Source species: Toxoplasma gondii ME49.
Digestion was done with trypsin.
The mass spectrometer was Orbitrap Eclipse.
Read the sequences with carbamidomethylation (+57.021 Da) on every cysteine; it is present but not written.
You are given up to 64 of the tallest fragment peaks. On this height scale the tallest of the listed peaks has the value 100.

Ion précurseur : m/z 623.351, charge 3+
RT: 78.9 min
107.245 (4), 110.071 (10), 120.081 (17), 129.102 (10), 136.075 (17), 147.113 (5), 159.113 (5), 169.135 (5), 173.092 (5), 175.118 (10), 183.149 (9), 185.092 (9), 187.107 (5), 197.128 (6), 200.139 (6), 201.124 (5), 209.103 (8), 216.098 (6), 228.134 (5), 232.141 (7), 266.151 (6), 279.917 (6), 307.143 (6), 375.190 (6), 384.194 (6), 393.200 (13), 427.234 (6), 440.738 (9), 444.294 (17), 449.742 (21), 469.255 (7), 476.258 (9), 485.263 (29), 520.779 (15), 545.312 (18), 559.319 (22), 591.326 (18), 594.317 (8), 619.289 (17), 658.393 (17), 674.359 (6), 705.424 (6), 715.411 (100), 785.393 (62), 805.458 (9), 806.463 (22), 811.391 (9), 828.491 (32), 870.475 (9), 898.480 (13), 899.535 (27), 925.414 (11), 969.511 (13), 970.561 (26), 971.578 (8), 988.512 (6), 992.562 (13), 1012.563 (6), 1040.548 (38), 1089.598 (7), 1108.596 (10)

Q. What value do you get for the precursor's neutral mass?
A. The expression (m/z − 1.00728) × 3 evaluates to 1867.031 Da.

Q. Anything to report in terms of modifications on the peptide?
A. The answer is no.

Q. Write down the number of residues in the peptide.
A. 19 residues.

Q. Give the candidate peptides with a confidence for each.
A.
  RGPTGTSQLAALGVDVLGR	99%

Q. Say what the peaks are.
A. y1 175.118; y2 232.141; y4 444.294; y5 559.319; y6 658.393; y7 715.411; y8 828.491; y9 899.535; y10 970.561; b5 469.255; b8 785.393; b8^2+ 393.200; b9 898.480; b9^2+ 449.742; b10 969.511; b10^2+ 485.263; b11 1040.548; b11^2+ 520.779; b8-H2O^2+ 384.194; b9-H2O^2+ 440.738; b10-H2O^2+ 476.258; a9 870.475; a11 1012.563; SQ internal 216.098

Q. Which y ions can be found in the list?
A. y1, y2, y4, y5, y6, y7, y8, y9 and y10.

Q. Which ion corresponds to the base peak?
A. The peak at m/z 715.411 belongs to y7, i.e. the last 7 residues (GVDVLGR), charge 1+.